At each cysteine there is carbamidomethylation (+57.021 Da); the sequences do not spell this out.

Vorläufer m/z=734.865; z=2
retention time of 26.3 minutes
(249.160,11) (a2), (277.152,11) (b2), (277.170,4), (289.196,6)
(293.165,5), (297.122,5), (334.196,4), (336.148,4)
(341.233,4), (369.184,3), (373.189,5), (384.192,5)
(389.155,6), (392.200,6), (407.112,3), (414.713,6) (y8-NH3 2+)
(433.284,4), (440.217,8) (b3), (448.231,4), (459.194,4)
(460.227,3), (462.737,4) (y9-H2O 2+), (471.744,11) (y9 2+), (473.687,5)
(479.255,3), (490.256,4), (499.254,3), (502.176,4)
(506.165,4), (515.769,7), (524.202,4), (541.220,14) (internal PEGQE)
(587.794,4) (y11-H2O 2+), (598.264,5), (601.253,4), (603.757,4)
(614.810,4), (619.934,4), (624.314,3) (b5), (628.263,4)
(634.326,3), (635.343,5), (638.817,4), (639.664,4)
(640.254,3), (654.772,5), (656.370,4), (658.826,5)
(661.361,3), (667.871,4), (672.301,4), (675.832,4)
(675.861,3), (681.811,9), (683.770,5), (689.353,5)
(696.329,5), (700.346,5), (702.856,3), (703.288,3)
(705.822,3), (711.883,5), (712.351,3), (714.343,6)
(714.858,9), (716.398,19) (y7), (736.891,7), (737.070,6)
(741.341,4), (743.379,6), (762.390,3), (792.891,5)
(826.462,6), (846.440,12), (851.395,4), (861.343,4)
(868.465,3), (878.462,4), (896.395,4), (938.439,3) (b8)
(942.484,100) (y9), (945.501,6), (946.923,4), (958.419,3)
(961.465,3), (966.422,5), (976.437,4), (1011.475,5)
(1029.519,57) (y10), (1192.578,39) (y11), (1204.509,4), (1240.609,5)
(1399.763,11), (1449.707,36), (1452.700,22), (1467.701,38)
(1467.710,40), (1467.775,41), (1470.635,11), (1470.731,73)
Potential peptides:
- YLYSPEGQEIAAK [99%]
Modified residues: none
Monoisotopic mass: 1467.7246 Da
Cleavages seen: 6 of 12
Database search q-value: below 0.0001
Protein: Sulfate-binding protein (sbp, P0AG78)
Protein positions: 264-276
Species: Escherichia coli
Measured neutral mass: 1467.715 Da
Order not shown by the fragments: Y1-L2, G7-Q8, E9-K13

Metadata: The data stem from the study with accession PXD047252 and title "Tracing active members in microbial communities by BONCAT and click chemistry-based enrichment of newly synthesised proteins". Species listed for the study: Saccharomyces cerevisiae and Escherichia coli str. K-12 substr. W3110. Recorded for this sample: extract: newly synthesised protein eluate (amino acid-blocked streptavidin beads). Digestion of the proteins employed trypsin. Run on Bruker Daltonics timsTOF series.